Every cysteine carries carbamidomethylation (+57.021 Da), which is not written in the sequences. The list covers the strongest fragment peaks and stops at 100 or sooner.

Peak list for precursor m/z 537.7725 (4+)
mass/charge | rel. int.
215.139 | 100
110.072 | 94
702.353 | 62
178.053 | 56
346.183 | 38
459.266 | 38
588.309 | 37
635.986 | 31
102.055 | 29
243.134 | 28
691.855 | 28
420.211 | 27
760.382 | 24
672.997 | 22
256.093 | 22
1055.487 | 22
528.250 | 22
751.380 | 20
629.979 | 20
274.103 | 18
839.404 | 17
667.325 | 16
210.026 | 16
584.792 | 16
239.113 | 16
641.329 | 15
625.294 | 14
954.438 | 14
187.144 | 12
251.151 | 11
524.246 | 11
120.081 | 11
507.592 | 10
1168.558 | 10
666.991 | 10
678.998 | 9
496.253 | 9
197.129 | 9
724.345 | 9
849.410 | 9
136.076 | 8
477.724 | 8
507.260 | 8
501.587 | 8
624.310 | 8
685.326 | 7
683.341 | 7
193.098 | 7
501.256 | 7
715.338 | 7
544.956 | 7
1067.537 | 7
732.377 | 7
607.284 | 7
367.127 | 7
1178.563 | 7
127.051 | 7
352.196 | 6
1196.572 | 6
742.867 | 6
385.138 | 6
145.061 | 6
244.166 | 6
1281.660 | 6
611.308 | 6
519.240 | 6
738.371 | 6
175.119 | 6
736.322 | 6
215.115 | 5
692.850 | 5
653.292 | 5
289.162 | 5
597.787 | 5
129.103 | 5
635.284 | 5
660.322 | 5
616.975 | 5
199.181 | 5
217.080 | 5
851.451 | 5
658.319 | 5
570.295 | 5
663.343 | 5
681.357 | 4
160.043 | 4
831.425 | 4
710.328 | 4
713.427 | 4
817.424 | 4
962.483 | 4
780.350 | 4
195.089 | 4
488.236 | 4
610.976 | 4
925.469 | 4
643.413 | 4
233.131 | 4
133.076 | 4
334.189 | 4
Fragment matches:
102.055 imm E
110.072 imm H
127.051 int GS-18
145.061 int GS
175.119 y1
215.115 y2-17
215.139 a2
217.080 int SE
239.113 int HT
243.134 b2
251.151 int LH
256.093 int EGS-18
274.103 int EGS
289.162 y3
334.189 int LHT-18
346.183 y4
352.196 int LHT
420.211 y8^2
459.266 y5
477.724 y9^2
507.260 y14^3
507.592 y14^3 M+1
519.240 y10-18^2
528.250 y10^2
544.956 y15^3
570.295 y6-18
584.792 y11^2
588.309 y6
611.308 b6-18
616.975 y17^3
635.986 y18^3
641.329 y12^2
678.998 y19^3
683.341 y13-17^2
685.326 y7-17
691.855 y13^2
702.353 y7
751.380 y14-18^2
760.382 y14^2
839.404 y8
849.410 b8-18
954.438 y9
962.483 b9-18
1055.487 y10
1168.558 y11
1281.660 y12
Likeliest peptide: LEGSELHTLITDHNELGGGR
Confidence: 0.99
Other possibilities: n/a
Theoretical neutral mass: 2147.0607 Da; Precursor mass error: +0.1 ppm

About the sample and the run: Enzyme: trypsin. Setup: Q Exactive, HCD.